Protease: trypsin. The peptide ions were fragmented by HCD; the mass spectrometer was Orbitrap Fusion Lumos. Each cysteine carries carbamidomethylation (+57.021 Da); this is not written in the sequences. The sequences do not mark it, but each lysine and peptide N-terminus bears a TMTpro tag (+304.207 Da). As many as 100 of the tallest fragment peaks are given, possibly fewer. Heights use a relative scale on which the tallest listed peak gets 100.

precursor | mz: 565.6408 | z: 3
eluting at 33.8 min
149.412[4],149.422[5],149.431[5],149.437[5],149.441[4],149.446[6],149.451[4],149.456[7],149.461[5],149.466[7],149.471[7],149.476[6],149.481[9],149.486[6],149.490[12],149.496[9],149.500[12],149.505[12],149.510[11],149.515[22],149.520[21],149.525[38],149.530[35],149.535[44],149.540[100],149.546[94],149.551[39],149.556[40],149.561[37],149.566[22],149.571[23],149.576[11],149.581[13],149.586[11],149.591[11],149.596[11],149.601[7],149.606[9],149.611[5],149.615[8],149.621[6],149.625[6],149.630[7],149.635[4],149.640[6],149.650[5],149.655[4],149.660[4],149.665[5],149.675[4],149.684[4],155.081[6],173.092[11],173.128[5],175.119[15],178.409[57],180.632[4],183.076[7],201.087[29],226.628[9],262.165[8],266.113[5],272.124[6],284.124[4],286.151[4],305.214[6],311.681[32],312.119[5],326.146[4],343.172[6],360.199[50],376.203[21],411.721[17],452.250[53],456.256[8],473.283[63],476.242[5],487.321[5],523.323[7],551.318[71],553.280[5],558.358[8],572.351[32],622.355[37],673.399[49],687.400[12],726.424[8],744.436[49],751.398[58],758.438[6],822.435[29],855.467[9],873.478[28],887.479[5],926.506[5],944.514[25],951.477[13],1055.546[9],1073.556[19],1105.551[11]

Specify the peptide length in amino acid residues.
The peptide has 13 residues.

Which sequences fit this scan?
M[+15.9949]VAEAEATVLGQR, probability 0.99

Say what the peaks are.
175.119: y1, 272.124: AEA internal, 286.151: y2-17, 305.214: cleaved tag, 343.172: y3-17, 360.199: y3, 452.250: b1, 456.256: y4-17, 473.283: y4, 487.321: b2-64, 523.323: a2, 551.318: b2, 558.358: b3-64, 572.351: y5, 622.355: b3, 673.399: y6, 687.400: b4-64, 726.424: y7-18, 744.436: y7, 751.398: b4, 758.438: b5-64, 822.435: b5, 855.467: y8-18, 873.478: y8, 887.479: b6-64, 926.506: y9-18, 944.514: y9, 951.477: b6, 1055.546: y10-18, 1073.556: y10, 1105.551: b8-18

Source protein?
Cingulin (CGN, Q9P2M7), residues 705 to 717.

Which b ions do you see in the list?
b1, b2, b3, b4, b5 and b6.

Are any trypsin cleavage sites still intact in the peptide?
Count: 0.

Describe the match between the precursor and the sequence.
Calculation gives m/z 565.6404, hence an error of +0.7 ppm.